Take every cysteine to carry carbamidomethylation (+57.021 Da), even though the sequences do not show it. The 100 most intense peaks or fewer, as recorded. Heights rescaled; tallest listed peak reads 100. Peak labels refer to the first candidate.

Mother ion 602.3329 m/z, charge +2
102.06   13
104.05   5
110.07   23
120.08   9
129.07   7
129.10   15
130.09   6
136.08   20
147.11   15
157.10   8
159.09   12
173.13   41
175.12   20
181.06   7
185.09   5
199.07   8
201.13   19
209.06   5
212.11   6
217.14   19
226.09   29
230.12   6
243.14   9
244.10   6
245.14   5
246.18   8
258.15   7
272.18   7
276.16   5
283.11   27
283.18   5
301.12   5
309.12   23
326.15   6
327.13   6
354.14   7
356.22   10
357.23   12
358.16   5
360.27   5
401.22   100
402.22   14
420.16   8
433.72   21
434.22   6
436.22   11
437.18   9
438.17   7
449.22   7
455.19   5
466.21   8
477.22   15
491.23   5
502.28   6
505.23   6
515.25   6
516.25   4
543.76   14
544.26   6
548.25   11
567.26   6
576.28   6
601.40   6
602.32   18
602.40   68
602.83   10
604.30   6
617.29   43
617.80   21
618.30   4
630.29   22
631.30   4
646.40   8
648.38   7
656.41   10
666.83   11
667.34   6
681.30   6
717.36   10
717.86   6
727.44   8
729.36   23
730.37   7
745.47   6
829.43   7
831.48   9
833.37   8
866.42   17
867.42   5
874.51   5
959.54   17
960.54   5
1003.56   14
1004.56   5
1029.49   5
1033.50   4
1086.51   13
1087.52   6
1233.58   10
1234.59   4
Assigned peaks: y(1) 147.11; y(2) 276.16; y(6) 656.41; y(7) 727.44; b(4) 477.22; b(5) 548.25; b(8) 829.43; y(1)-H2O 129.10; y(1)-NH3 130.09; y(2)-H2O 258.15; b(2)-H2O 209.06; a(2) 199.07; a(4) 449.22; imm E 102.06; imm H 110.07
Assignment: [Gln->pyro-Glu]-QDLHAPLAVEK 90%
Molecular formula: C54H86N14O17; Bond coverage: 5 of 10; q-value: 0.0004; Source protein: ATP synthase subunit alpha (atpA, A0A2R7ZYM2); Residues: 422-432; Taxon: Carnobacterium divergens; Precursor neutral mass: 1202.651 Da
Probable second peptide in the scan: ENGATVFGYHVNDPER (3+, m/z 602.29): y(1) 175.12; b(2) 244.10; b(3) 301.12; y(3) 401.22; y(4) 516.25; y(5) 630.29; y(6) 729.36; y(7) 866.42; y(8) 1029.49; y(9) 1086.51; y(10) 1233.58

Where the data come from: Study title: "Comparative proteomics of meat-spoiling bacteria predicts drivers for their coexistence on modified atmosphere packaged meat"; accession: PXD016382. Sample conditions: material: bacterial cells; medium: meat simulation medium; time: exponential growth phase. Digest: trypsin. Instrument used: Q Exactive HF-X. Fragmentation used: HCD.